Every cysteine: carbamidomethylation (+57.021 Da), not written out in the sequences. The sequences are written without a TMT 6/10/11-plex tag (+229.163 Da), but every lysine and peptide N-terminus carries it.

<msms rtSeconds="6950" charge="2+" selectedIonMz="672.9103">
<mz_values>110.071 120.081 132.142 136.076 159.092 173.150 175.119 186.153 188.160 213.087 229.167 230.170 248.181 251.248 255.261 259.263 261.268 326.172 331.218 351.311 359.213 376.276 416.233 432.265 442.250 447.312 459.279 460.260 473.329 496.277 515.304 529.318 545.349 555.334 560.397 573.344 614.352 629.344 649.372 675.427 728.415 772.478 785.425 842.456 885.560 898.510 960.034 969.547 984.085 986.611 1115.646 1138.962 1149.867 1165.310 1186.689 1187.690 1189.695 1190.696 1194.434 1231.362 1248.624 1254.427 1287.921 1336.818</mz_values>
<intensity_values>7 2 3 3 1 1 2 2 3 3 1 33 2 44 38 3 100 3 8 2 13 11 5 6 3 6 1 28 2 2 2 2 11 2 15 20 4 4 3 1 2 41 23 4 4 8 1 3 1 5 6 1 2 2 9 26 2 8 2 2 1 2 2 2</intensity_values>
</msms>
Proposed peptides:
- ETLPDLAK, probability 0.99
Precursor error: -0.4 ppm; Bond coverage: 7 of 7; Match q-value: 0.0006; From protein: Uncharacterized protein (MGAL_10B066940, A0A8B6E6J3); Position in protein: 168-175
Identified fragments: 230.170 [whole tag] | 326.172 [int LPD] | 331.218 [a(1)+] | 359.213 [b(1)+] | 376.276 [y(1)+] | 432.265 [a(2)+] | 442.250 [b(2)-H2O+] | 447.312 [y(2)+] | 460.260 [b(2)+] | 545.349 [a(3)+] | 555.334 [b(3)-H2O+] | 560.397 [y(3)+] | 573.344 [b(3)+] | 675.427 [y(4)+] | 772.478 [y(5)+] | 785.425 [b(5)+] | 885.560 [y(6)+] | 898.510 [b(6)+] | 969.547 [b(7)+] | 986.611 [y(7)+]

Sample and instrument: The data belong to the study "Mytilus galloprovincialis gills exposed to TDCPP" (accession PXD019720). The sample was prepared from Mytilus galloprovincialis. Experimental condition: run type: fraction series; material: gills; mixed conditions: control, solvent control (acetone) and TDCPP 10 µg/L at 7 and 28 days; extract: high pH reversed-phase peptide fraction; fraction: fraction 4. Enzymatic digestion was performed using trypsin. Mass spectrometer: LTQ Orbitrap Elite.